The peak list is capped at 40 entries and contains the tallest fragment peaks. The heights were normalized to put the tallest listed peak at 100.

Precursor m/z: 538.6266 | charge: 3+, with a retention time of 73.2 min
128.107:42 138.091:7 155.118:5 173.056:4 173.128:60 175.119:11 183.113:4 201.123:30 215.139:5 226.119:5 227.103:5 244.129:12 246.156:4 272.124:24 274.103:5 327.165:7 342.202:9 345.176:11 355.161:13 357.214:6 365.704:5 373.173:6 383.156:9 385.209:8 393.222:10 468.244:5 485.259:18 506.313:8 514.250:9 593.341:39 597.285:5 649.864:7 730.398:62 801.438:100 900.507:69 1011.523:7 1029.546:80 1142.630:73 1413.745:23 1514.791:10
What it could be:
  VTN(deam)GVLEVAHSIFAR	high
Mods: deamidation on N3; Molecular formula: C72H116N20O22; Calculated mass: 1612.8573 Da; Intensity explained: 82%; Backbone bonds with an ion: 14 of 14; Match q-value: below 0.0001; Protein's organism: Sordaria macrospora; Observed mass: 1612.858 Da
Fragment assignments:
173.056,int N(deam)G
173.128,a2
175.119,y1
183.113,b2-H2O
201.123,b2
246.156,y2
272.124,int N(deam)GV
274.103,int TN(deam)G
342.202,int VLE
345.176,a4
355.161,b4-H2O
365.704,y6²⁺
373.173,b4
385.209,int N(deam)GVL
393.222,y3
506.313,y4
593.341,y5
649.864,y12²⁺
730.398,y6
801.438,y7
900.507,y8
1029.546,y9
1142.630,y10
1413.745,y13
1514.791,y14

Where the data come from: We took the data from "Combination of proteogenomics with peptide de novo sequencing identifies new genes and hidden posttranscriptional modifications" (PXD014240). Species: Sordaria macrospora. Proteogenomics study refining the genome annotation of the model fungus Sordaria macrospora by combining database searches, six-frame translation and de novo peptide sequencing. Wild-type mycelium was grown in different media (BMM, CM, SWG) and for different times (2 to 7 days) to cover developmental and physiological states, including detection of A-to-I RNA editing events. Experimental condition: strain: R19027 (wild type); genotype: wild type; genome: PRJNA391581; material: mycelium; time: 7 days; medium: BMM liquid medium; method: trypsin digestion, pH 8. The protease used was trypsin.